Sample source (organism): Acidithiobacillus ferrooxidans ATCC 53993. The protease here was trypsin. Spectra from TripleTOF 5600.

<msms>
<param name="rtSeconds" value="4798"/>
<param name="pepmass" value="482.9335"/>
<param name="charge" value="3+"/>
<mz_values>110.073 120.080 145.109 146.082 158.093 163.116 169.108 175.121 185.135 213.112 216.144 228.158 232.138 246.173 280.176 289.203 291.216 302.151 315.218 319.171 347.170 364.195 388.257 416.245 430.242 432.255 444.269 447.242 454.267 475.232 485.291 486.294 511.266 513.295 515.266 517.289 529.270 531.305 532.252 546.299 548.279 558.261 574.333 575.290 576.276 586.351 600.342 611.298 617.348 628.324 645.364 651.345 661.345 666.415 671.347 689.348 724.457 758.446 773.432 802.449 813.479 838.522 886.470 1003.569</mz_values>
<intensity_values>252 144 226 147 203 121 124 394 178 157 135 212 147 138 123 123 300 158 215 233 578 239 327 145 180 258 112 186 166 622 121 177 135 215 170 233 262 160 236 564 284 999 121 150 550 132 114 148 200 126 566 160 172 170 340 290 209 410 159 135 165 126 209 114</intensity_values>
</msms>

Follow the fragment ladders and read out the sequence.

Precursor m/z 482.9335 at 3+ works out to 1445.779 Da neutral mass.

y ladder from the C-terminus, baseline water + proton = 19.018:
y1 175.121: +156.103 = R
y3 319.171: +144.050 = a mass that would fit G + S
y4 432.255: +113.084 = L/I
y5 546.299: +114.044 = N
y6 645.364: +99.065 = V
y7 758.446: +113.082 = L/I
Delta (MH+ - last y): 688.34 = an unassigned stretch

b series (read from the N-terminus; start 1.007, a proton):
b1 232.138: +231.131 = S with the terminal +144.10
b2 347.170: +115.032 = D
b3 475.232: +128.062 = Q
b4 576.276: +101.044 = T
b5 689.348: +113.072 = L/I
b6 802.449: +113.101 = L/I

Putting the steps together: (+144.10)-SDQTLLVNL<gap 144.050>R. This is not a full sequence. Any L could be I.

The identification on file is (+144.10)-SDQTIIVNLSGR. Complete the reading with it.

SG accounts for the 144.050 gap (calc. 144.053).
The peptide's calculated mass is 1445.796 Da.

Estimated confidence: 99%
Assignments:
145.109 → tag ion
158.093 → y1-NH3
175.121 → y1
232.138 → b1
302.151 → y3-NH3
319.171 → y3
347.170 → b2
432.255 → y4
475.232 → b3
529.270 → y5-NH3
546.299 → y5
548.279 → a4
558.261 → b4-H2O
576.276 → b4
645.364 → y6
671.347 → b5-H2O
689.348 → b5
758.446 → y7
802.449 → b6